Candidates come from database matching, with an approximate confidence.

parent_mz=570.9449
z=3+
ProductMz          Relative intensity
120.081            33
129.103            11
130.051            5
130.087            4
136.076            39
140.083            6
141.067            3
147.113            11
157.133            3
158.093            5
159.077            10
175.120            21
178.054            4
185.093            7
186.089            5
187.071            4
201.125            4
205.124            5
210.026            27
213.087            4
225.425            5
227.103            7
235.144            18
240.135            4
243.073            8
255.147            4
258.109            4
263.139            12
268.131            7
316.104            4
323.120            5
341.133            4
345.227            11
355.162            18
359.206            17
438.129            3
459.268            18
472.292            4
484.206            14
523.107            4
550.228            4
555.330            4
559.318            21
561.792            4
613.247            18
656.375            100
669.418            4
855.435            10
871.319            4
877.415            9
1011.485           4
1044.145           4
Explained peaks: {"y1": 175.120, "y3": 359.206, "y4": 472.292, "y5": 559.318, "y6": 656.375, "b5": 613.247, "y1-NH3": 158.093, "internal PEQ": 355.162, "internal EPEQ": 484.206}
Call: EEPEQEEIAPSLPSR
Confidence in the match: 99%
Not ruled out: -
Chemical formula: C72H115N19O29
Theoretical neutral mass: 1709.8108 Da
Share of listed intensity explained: 39%
Cleavages seen: 6 of 14
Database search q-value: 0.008
Residues whose order the peaks leave open: E1-Q5, E6-A9, P13-S14

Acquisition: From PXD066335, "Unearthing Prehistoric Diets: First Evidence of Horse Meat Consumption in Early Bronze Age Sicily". Experimental condition: material: pottery residue (ceramic sherd powder); setting: archaeological site, Early Bronze Age ritual enclosure; time: Early Bronze Age (third millennium BCE); extract: sequential acidic and alkaline SDS extraction, pooled. Digest: trypsin. The data come from Q Exactive Plus. Note that fragments of known charge are reported as if singly charged.